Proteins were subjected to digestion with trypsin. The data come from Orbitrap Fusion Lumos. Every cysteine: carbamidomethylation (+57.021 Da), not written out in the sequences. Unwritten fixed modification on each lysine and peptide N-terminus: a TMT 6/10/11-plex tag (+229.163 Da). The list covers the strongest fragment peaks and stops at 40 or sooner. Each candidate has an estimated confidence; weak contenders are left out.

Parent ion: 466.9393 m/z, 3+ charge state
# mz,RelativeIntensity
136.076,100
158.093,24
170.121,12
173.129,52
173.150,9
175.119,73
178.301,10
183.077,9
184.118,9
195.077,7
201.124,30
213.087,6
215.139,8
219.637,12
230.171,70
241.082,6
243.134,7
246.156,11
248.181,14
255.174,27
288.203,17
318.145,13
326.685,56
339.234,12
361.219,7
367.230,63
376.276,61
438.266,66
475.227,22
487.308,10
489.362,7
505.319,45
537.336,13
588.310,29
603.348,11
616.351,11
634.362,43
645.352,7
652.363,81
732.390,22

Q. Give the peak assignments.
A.
376.276: y1
505.319: y2
634.362: y3
367.230: b1
184.118: b1^2
438.266: b2
219.637: b2^2
537.336: b3
652.363: b4
326.685: b4^2
487.308: y2-18
616.351: y3-18
339.234: a1
215.139: internal IE-28
243.134: internal IE
230.171: intact tag

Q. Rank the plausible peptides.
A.
* HAVDIEEK (confident)

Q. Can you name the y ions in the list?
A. y1, y2 and y3.

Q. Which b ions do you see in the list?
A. b1, b2, b3 and b4.

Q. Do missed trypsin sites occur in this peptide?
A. No.

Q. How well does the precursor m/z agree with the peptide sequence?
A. With a calculated m/z of 466.9380, the error comes to +2.9 ppm.